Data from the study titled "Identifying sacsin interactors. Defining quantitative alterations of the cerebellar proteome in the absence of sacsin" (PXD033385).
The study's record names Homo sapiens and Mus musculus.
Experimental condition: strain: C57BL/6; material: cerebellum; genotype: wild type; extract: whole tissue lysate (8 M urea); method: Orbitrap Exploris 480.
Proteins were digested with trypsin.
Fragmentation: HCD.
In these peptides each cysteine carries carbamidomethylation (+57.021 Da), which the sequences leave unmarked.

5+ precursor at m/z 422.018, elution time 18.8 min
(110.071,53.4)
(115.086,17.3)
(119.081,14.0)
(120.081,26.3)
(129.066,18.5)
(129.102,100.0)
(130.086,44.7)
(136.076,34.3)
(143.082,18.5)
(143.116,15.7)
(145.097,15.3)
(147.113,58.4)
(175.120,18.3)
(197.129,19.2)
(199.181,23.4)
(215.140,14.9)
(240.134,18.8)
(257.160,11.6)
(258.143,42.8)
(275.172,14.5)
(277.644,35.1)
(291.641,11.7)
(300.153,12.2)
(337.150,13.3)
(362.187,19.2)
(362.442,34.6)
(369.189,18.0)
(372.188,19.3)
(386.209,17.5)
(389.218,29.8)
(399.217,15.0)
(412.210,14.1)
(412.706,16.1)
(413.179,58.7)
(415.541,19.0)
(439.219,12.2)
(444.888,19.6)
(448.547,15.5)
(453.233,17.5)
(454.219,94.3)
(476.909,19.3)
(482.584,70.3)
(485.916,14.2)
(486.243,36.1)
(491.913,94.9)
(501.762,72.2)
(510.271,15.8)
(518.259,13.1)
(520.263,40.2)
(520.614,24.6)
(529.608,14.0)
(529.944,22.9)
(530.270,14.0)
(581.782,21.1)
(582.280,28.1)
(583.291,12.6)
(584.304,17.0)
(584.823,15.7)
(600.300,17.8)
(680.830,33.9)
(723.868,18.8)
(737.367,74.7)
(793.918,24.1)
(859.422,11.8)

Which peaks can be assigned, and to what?
y1 +K (147.113) | y2 +Q (275.172) | y3 +N (389.218) | y4 +M (520.263) | y9++ (584.823) | b5 (582.280) | b5++ (291.641) | b7++ +QD (413.179) | b11++ (680.830) | b11+++ (454.219) | b12++ +L (737.367) | b12+++ (491.913) | b13++ +L (793.918) | b13+++ (529.608) | b14++ +M (859.422) | y1-H2O (129.102) | y1-NH3 (130.086) | y2-H2O (257.160) | y2-NH3 (258.143) | y3-NH3 (372.188) | imm. H (110.071) | b13+++ isotope (529.944)

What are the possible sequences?
SSRNHQDLHRELLMNQK 99%

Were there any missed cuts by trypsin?
2 found, after R3 and R10.

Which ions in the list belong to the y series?
y1, y2, y3, y4 and y9.